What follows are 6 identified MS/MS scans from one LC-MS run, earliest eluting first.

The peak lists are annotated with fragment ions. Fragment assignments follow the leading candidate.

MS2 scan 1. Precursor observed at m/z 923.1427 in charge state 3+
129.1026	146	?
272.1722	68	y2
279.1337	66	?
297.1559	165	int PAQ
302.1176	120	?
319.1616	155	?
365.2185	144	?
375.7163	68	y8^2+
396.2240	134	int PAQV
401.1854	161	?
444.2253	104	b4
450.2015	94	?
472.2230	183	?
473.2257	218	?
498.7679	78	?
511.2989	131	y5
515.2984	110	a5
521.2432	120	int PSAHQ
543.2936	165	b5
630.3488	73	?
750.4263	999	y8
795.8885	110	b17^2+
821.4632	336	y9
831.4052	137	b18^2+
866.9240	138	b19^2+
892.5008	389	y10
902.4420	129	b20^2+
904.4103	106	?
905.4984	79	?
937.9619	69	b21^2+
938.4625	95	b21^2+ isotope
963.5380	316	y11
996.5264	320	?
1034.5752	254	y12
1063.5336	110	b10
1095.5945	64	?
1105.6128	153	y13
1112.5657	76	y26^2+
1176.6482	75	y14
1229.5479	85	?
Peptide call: FPAQVPSAHQPSASGGAAAAAAAPAAPAAPR as its M+1 isotope
Confidence in the match: 90%
Modifications: none; Molecular formula: C121H188N38O37; Matched intensity: 68%; Cleavages seen: 12 of 30; Protein's organism: Homo sapiens; Stretches of unproven order: F1-Q4, P6-Q10, P11-A17, P24-A26, P27-A29, P30-R31

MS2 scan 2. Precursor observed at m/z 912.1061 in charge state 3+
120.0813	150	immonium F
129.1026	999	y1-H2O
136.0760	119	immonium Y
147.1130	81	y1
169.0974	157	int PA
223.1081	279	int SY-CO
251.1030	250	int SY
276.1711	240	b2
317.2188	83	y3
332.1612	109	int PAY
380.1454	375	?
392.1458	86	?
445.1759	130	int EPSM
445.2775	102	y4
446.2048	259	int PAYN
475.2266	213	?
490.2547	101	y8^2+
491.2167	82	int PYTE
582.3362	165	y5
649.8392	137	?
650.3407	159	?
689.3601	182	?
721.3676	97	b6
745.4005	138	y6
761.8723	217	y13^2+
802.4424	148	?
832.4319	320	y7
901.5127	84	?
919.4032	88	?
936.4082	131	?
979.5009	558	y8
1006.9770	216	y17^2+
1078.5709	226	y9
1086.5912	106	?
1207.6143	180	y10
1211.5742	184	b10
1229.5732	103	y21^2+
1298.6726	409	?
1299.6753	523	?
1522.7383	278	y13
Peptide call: FKPAYNPYTEPSMEVFSYHQGLK as its M+1 isotope
Confidence in the match: 90%
Modifications: none; Molecular formula: C128H181N29O36S; Matched intensity: 69%; Cleavages seen: 12 of 22; Protein's organism: Homo sapiens; Stretches of unproven order: F1-K2, P3-N6, P7-E10, P11-M13, G21-L22

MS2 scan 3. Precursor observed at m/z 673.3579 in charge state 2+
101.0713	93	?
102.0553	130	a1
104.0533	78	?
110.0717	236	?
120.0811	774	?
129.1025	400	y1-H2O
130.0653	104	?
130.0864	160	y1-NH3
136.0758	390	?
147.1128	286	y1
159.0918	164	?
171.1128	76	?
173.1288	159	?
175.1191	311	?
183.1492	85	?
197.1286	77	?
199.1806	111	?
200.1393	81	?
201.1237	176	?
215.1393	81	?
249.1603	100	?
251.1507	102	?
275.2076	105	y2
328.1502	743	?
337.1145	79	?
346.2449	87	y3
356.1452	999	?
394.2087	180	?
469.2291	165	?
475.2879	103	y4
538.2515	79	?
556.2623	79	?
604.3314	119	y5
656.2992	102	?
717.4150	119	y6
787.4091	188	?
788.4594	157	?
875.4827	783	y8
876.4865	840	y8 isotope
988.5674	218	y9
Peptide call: EN[+0.9840]LISALEEAKK
Confidence in the match: 85%
Modifications: deamidation on N2; Molecular formula: C58H100N14O22; Matched intensity: 36%; Cleavages seen: 8 of 11; Protein's organism: Homo sapiens; Stretches of unproven order: E1-L3, S5-A6

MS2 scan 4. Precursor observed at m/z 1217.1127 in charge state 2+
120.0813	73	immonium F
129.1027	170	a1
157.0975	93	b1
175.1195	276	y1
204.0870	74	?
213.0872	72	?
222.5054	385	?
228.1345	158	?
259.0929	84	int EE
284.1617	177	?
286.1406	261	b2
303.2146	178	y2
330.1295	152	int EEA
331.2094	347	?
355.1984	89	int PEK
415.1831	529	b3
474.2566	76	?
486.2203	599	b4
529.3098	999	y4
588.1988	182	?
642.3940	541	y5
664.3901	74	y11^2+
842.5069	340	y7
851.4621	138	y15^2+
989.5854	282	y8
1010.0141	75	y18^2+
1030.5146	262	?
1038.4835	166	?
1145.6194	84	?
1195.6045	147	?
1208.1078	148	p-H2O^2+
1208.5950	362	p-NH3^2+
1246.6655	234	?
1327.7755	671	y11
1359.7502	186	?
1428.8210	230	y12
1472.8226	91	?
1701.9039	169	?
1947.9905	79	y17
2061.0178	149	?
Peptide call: [+43.0058]-IEEAMDGSETPQLFTVLPEKR
Confidence in the match: 90%
Modifications: carbamylation on the N-terminus; Molecular formula: C105H169N27O37S; Matched intensity: 69%; Cleavages seen: 13 of 20; Protein's organism: Homo sapiens; Stretches of unproven order: M5-D6, G7-E9, P11-L13, T15-V16, P18-E19

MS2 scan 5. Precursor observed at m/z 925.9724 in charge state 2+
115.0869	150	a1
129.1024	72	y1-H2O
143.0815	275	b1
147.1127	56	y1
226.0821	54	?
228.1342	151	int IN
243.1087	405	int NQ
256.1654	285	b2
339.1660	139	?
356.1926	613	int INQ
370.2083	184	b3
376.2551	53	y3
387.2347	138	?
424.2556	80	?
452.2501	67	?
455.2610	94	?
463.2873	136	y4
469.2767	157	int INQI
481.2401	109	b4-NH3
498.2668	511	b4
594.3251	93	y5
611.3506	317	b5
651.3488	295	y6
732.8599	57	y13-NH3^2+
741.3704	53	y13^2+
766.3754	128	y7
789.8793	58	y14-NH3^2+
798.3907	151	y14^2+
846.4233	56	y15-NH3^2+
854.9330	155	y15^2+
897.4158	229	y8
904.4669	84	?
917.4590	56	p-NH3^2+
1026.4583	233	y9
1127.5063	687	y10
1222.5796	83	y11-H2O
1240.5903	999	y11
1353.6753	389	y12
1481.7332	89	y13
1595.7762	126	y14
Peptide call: [+43.0058]-VINQILTEMDGMSTKK
Confidence in the match: 99%
Modifications: carbamylation on the N-terminus; Molecular formula: C77H135N21O27S2; Matched intensity: 92%; Cleavages seen: 14 of 15; Protein's organism: Homo sapiens; Stretches of unproven order: T14-K15

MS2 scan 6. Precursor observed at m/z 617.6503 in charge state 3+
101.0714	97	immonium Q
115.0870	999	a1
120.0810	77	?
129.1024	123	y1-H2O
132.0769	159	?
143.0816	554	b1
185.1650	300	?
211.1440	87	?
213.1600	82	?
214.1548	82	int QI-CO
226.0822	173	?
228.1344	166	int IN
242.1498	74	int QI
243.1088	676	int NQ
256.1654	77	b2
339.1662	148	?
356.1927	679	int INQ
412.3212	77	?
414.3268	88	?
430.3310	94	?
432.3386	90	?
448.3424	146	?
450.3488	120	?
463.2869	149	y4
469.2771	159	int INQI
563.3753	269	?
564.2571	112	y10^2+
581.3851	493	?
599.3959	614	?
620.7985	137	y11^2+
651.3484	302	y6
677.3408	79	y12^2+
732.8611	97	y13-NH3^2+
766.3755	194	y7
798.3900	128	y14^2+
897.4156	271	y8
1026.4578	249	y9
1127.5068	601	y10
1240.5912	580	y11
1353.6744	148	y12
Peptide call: [+43.0058]-VINQILTEMDGMSTKK
Confidence in the match: 99%
Modifications: carbamylation on the N-terminus; Molecular formula: C77H135N21O27S2; Matched intensity: 69%; Cleavages seen: 10 of 15; Protein's organism: Homo sapiens; Stretches of unproven order: N3-Q4, G11-M12, S13-K16

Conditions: The sample analysed here came from Homo sapiens. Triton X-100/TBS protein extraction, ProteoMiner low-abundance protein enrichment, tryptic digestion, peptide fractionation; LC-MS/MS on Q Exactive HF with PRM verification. Recorded for this sample: material: bladder tissue; method: LC-MS/MS, Q Exactive HF. Cleavage enzyme: trypsin. The technique used to fragment the peptides was HCD.